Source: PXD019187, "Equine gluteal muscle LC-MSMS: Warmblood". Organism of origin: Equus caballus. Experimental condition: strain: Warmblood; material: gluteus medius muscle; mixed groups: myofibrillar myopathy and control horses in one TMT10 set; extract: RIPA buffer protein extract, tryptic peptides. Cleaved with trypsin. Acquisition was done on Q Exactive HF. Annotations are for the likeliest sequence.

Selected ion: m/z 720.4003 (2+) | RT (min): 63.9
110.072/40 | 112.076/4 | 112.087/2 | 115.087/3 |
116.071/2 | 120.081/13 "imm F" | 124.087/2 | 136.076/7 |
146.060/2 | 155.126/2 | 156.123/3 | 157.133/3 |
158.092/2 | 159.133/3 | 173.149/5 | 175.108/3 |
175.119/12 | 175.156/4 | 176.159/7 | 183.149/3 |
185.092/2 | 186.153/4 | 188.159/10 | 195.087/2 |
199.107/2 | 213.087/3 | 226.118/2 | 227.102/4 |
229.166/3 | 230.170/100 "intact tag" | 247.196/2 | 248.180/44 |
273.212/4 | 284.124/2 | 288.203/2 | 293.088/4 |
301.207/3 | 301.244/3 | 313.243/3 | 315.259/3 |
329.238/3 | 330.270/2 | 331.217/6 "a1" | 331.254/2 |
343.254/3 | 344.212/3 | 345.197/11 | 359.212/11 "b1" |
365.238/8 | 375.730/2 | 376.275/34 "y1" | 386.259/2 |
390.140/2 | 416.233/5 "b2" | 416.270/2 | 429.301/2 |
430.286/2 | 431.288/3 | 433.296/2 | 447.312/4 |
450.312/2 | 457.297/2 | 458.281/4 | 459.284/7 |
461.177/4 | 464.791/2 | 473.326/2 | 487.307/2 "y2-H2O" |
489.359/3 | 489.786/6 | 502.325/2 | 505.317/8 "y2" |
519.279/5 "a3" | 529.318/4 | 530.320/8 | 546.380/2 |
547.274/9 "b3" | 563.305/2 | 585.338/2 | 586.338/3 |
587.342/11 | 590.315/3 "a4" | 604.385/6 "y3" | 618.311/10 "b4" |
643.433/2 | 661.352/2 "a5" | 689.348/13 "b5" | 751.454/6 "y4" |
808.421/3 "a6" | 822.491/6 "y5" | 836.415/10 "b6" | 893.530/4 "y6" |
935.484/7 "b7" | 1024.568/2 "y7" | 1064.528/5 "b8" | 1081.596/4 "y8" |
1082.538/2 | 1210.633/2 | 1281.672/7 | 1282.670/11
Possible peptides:
1. [TMT6plex]-EGMAAFVEK[TMT6plex]: 0.99
Modified residues: a TMT 6/10/11-plex tag on the N-terminus and a TMT 6/10/11-plex tag on K9
Molecular formula: C59[13C]8H108N12[15N]2O18S
Calculated mass: 1438.7896 Da
Share of listed intensity explained: 44%
Protein match: Enoyl-CoA hydratase, mitochondrial (ECHS1, F6QV70)
Protein's organism: Equus caballus
Precursor neutral mass: 1438.786 Da
Residues whose order the peaks leave open: none